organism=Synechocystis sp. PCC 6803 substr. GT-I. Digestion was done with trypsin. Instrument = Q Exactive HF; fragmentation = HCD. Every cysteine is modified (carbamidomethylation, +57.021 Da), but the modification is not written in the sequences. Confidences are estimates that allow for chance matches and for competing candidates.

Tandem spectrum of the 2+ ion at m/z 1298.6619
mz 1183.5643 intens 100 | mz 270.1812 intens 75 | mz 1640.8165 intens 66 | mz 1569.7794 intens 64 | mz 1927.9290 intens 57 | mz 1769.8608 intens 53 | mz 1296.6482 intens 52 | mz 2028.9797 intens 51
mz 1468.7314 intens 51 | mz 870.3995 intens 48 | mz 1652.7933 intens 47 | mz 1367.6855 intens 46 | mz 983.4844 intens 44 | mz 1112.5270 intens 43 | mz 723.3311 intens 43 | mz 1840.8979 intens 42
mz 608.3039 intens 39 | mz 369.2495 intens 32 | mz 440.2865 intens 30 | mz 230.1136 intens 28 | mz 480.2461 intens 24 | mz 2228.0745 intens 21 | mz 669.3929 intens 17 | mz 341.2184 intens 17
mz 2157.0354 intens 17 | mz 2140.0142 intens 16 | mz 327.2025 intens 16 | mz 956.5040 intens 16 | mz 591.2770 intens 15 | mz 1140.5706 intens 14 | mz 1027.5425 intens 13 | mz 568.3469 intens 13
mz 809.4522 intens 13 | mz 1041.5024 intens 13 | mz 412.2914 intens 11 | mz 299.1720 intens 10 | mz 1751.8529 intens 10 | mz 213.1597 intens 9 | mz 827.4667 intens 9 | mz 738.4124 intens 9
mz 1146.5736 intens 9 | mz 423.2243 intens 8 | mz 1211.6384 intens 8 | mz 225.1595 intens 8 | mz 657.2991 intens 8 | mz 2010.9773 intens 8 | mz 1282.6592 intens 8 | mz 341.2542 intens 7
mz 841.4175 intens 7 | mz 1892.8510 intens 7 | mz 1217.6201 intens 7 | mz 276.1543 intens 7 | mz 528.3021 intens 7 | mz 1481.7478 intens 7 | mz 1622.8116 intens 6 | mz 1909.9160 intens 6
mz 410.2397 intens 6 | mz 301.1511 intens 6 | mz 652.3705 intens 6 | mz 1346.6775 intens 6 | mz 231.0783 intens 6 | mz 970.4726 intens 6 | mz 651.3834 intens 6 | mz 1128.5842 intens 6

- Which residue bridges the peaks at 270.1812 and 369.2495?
  The interval measures 99.0683 and matches valine (V), residue mass 99.0684.

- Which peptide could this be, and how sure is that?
  GVIVAQTSAEATTAIAELFDQGFEK
Assignment confidence: 99%
Alternative assignments: none close

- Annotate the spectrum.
  * 213.1597 = int(VI)
* 230.1136 = int(QT)
* 270.1812 = b3
* 276.1543 = y2
* 299.1720 = int(VAQ)
* 301.1511 = int(AQT)
* 341.2542 = a4
* 369.2495 = b4
* 412.2914 = a5
* 423.2243 = y3
* 440.2865 = b5
* 480.2461 = y4
* 568.3469 = b6
* 591.2770 = y5-NH3
* 608.3039 = y5
* 651.3834 = b7-H2O
* 652.3705 = b7-NH3
* 669.3929 = b7
* 723.3311 = y6
* 738.4124 = b8-H2O
* 809.4522 = b9-H2O
* 827.4667 = b9
* 870.3995 = y7
* 956.5040 = b10
* 983.4844 = y8
* 1027.5425 = b11
* 1112.5270 = y9
* 1128.5842 = b12
* 1183.5643 = y10
* 1282.6592 = b14-H2O
* 1296.6482 = y11
* 1367.6855 = y12
* 1468.7314 = y13
* 1569.7794 = y14
* 1622.8116 = y15-H2O
* 1640.8165 = y15
* 1751.8529 = y16-H2O
* 1769.8608 = y16
* 1840.8979 = y17
* 1909.9160 = y18-H2O
* 1927.9290 = y18
* 2010.9773 = y19-H2O
* 2028.9797 = y19
* 2140.0142 = y20-NH3
* 2157.0354 = y20
* 2228.0745 = y21